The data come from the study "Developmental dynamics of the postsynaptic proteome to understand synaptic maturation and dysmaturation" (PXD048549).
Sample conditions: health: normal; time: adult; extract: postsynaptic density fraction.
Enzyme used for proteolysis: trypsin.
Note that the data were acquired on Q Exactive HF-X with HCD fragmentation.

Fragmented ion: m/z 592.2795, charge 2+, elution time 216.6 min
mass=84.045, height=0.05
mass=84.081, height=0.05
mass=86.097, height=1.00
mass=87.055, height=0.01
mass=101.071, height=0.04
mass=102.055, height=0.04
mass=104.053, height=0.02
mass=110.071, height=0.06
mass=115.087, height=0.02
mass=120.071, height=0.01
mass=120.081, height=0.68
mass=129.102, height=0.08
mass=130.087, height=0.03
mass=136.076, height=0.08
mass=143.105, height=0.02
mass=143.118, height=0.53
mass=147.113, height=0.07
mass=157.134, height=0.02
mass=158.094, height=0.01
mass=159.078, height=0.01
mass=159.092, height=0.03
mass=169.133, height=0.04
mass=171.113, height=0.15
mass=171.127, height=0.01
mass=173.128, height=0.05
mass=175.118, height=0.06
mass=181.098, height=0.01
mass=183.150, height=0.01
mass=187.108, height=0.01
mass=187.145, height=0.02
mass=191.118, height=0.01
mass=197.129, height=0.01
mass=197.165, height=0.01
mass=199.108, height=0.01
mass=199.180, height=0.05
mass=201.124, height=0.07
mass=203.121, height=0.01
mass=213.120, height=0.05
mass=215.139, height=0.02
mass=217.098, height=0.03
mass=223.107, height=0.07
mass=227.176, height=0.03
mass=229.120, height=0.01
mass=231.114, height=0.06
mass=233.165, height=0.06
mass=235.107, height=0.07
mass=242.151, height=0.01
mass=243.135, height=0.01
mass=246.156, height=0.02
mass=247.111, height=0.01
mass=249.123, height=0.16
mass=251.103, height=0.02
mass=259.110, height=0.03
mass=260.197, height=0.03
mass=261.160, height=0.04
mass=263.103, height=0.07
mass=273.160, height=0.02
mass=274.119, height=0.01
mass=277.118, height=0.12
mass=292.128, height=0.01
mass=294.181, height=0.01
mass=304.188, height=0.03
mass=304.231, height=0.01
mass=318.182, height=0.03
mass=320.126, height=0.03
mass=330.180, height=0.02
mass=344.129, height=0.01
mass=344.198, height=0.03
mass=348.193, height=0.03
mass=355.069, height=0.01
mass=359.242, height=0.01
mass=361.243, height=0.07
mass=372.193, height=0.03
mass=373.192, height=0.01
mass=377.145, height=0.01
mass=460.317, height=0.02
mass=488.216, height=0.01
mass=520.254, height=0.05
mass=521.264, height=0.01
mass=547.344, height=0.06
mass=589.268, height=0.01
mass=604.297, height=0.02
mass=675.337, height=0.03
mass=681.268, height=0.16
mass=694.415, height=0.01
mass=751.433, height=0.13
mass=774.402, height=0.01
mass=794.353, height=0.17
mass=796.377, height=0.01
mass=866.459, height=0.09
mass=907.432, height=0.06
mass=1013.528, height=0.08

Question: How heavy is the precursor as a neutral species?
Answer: Mass (neutral) 1182.544 Da, computed as (m/z − 1.00728) × 2.

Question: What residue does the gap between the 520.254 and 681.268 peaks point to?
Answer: The peaks are 161.014 apart, matching cysteine (C) with carboxymethylation with residue mass 161.015.

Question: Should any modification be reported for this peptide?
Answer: Yes, this peptide has carboxymethylation on C5 and carboxymethylation on C6.

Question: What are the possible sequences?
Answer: EFILC(+58.01)C(+58.01)LAR
Estimated probability: 99%

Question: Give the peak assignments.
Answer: Imm-L/I at 86.10 | Imm-F at 120.08 | y(6) at 794.35 | y(5) at 681.27 | a(2) at 249.12 | b(2) at 277.12 | int FI-CO at 233.17 | y(1) at 175.12 | y(7) at 907.43 | Imm-E-H2O at 84.05 | y(4) at 520.25 | int IL-CO at 199.18 | a(1) at 102.06 | int FI at 261.16 | b(2)-H2O at 259.11 | b(3)-H2O at 372.19 | int IL at 227.18 | y(2) at 246.16 | y(3) at 359.24 | y(1)-NH3 at 158.09